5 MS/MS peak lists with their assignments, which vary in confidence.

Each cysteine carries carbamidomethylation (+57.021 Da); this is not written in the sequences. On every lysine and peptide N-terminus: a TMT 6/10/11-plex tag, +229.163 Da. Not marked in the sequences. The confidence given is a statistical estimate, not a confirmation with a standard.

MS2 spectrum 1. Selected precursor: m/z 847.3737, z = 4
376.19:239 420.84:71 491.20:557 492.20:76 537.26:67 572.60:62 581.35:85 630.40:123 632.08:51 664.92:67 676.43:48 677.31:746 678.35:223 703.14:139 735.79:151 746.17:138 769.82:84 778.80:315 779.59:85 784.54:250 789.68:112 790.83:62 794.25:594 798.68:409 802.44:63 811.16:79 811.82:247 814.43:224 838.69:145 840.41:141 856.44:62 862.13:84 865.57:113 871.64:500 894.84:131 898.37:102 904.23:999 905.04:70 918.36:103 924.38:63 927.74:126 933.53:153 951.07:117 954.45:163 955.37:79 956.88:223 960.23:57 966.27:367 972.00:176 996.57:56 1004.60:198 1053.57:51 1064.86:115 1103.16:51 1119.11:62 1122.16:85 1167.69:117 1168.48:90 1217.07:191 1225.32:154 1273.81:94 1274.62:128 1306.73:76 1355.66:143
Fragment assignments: 376.19 is y1 | 420.84 is y4++ | 491.20 is y2 | 492.20 is y2 iso1 | 537.26 is b3 | 572.60 is b8++ | 581.35 is b9-H3PO4++ | 630.40 is b9++ | 677.31 is y3 | 678.35 is y3 iso1 | 735.79 is b17+++ | 778.80 is b18+++ | 840.41 is y4 | 871.64 is b21-H3PO4+++ | 904.23 is b21+++ | 924.38 is b6-H2O | 954.45 is y5 | 955.37 is y5 iso1 | 966.27 is b22+++ | 972.00 is y14-H2O++ or b23-H3PO4+++ | 1004.60 is b23+++ | 1053.57 is y6 | 1064.86 is y15++ | 1103.16 is b17++ | 1122.16 is y16++ | 1167.69 is b18++ | 1217.07 is b19++ | 1225.32 is b20-H3PO4++ | 1273.81 is y19++ or b20++ | 1306.73 is b21-H3PO4++ | 1355.66 is b21++
Call: IGHHS[Phospho]TSDDS[Phospho]SAYRSVDEVNYWDK
Confidence: 0.15
Runners-up: IGHHSTS[Phospho]DDS[Phospho]SAYRSVDEVNYWDK (0.15); IGHHS[Phospho]TSDDSSAYRS[Phospho]VDEVNYWDK (0.15); IGHHSTS[Phospho]DDSSAYRS[Phospho]VDEVNYWDK (0.10); another sequence or form (0.45)
The doubt is over which residue is modified.

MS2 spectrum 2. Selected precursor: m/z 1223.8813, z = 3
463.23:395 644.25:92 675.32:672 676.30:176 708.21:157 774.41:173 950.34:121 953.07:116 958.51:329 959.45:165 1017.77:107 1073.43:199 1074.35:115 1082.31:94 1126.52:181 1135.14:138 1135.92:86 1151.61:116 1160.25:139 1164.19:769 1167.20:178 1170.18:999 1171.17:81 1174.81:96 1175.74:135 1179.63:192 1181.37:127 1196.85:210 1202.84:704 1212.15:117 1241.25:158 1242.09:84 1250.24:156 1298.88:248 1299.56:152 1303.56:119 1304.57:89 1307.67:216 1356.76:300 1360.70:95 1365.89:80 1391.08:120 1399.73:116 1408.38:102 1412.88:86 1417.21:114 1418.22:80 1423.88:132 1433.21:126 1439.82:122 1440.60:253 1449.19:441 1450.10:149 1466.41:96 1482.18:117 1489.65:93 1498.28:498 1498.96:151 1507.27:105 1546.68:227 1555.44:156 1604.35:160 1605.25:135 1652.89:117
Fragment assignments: 463.23 is y2 | 675.32 is y4 | 676.30 is y4 iso1 | 708.21 is b4 | 774.41 is y5 | 950.34 is b6 | 953.07 is y13++ | 958.51 is y7 | 959.45 is y7 iso1 | 1017.77 is y14++ | 1082.31 is y15++ | 1126.52 is b15++ | 1135.14 is b16-H3PO4++ | 1250.24 is b18-H3PO4++ | 1298.88 is b18++ | 1303.56 is y10 | 1304.57 is y10 iso1 | 1307.67 is b19-H3PO4++ | 1356.76 is b19++ | 1360.70 is y20++ | 1399.73 is b21-H3PO4++ | 1498.28 is b22++ | 1546.68 is b23++ | 1604.35 is b24++
Call: DTM[Oxidation]DLESS[Phospho]SSEEEKEDDDDALVPDSK
Confidence: 0.25
Runners-up: DTM[Oxidation]DLESSS[Phospho]SEEEKEDDDDALVPDSK (0.25); DTM[Oxidation]DLES[Phospho]SSSEEEKEDDDDALVPDSK (0.25); DTM[Oxidation]DLESSSS[Phospho]EEEKEDDDDALVPDSK (0.20)
The doubt is over which residue is modified.

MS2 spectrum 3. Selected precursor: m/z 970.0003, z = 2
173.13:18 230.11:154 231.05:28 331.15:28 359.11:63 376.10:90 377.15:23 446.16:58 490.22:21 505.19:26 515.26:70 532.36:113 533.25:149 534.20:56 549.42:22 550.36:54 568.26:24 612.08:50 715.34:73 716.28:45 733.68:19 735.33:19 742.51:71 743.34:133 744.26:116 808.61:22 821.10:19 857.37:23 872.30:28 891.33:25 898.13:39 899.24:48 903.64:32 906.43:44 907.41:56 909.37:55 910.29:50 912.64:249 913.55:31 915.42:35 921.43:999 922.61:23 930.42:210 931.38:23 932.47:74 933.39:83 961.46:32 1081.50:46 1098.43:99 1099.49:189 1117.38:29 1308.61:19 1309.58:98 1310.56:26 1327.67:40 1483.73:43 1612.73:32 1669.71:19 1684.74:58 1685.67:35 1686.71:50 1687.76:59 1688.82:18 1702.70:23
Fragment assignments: 331.15 is a1 | 359.11 is b1 | 376.10 is y1 | 377.15 is y1 iso1 | 446.16 is b2 | 505.19 is a3 | 532.36 is y2 | 533.25 is b3 | 534.20 is b3 iso1 | 715.34 is a5 | 743.34 is b5 | 909.37 is b7-H3PO4 | 915.42 is y6-NH3 | 921.43 is prec-H3PO4++ | 932.47 is y6 | 1081.50 is y7-H2O | 1098.43 is y8-H3PO4 | 1099.49 is y7 | 1308.61 is y10-H3PO4 | 1309.58 is y9 or b11-H3PO4
Call: ESSPIPS[Phospho]PTSDRK
Confidence: 0.80
Runners-up: ESSPIPSPTS[Phospho]DRK (0.15)
The doubt is over which residue is modified.

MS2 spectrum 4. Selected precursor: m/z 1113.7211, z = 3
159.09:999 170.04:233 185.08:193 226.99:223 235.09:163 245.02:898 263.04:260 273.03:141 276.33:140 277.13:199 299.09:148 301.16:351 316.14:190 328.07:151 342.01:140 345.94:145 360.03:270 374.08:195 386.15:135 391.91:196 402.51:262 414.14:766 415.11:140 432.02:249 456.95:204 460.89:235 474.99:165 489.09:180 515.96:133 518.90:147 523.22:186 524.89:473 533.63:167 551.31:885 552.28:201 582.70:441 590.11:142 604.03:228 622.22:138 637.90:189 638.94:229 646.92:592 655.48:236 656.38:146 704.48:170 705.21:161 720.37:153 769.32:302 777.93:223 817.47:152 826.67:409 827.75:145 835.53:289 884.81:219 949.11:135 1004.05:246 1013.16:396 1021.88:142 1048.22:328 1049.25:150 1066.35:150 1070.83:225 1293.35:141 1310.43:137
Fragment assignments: 159.09 is immonium W | 245.02 is y2-H2O | 263.04 is y2 | 273.03 is a1 | 276.33 is b3++ | 301.16 is b1 | 386.15 is a2 | 414.14 is b2 | 415.11 is b2 iso1 | 460.89 is b6++ | 523.22 is a3 | 533.63 is b8-H3PO4++ | 551.31 is b3 | 552.28 is b3 iso1 | 582.70 is b8++ | 720.37 is b11-H3PO4++ | 769.32 is b11++ | 826.67 is b12++ | 835.53 is b13-H3PO4++ | 884.81 is b13++ | 949.11 is b14++ | 1013.16 is b15++ | 1021.88 is b16-H3PO4++ | 1066.35 is b8-H3PO4 | 1070.83 is b16++ | 1293.35 is b9 | 1310.43 is b10-H3PO4
Call: AIHSS[Phospho]DEDEDEDDEEDFEDDDEWED
Confidence: 0.60
Runners-up: AIHS[Phospho]SDEDEDEDDEEDFEDDDEWED (0.35)
The doubt is over which residue is modified.

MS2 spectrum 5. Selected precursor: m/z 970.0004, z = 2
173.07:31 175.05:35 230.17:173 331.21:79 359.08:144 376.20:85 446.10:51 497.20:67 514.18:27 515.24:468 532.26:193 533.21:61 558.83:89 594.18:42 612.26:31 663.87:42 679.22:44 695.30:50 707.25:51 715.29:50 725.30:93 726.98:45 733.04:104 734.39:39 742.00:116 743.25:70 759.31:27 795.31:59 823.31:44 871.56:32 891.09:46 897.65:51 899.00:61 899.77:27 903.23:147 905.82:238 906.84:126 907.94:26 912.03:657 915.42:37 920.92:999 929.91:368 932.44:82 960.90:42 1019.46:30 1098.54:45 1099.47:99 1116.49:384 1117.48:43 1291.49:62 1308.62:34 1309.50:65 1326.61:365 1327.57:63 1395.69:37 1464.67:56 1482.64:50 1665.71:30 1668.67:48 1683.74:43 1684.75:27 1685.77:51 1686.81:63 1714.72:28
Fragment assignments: 331.21 is a1 | 359.08 is b1 | 376.20 is y1 | 446.10 is b2 | 514.18 is y2-H2O | 515.24 is b3-H3PO4 | 532.26 is y2 | 533.21 is y2 iso1 | 558.83 is y8++ | 612.26 is b4-H3PO4 | 663.87 is y10++ | 725.30 is b5-H3PO4 | 734.39 is y4 | 742.00 is y12-H3PO4++ | 795.31 is a5 | 823.31 is b5 | 915.42 is y6-NH3 | 920.92 is prec-H3PO4++ | 932.44 is y6 | 960.90 is prec-H2O++ | 1019.46 is y7 | 1098.54 is y8-H2O | 1099.47 is y8-NH3 | 1116.49 is y8 | 1117.48 is y8 iso1 | 1308.62 is y10-H2O | 1309.50 is b11-H3PO4 | 1326.61 is y10 | 1327.57 is y10 iso1 | 1395.69 is y11-H3PO4 | 1482.64 is y12-H3PO4
Call: ESS[Phospho]PIPSPTSDRK
Confidence: 0.99

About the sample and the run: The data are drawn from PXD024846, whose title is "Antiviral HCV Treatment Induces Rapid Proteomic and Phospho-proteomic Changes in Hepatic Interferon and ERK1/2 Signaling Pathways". Material from Homo sapiens was analysed. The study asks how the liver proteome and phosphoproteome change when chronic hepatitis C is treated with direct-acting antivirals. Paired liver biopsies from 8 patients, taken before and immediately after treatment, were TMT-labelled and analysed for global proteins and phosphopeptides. The mass spectrometer used for acquisition was Orbitrap Fusion. Fragment tolerance: 0.5 m/z.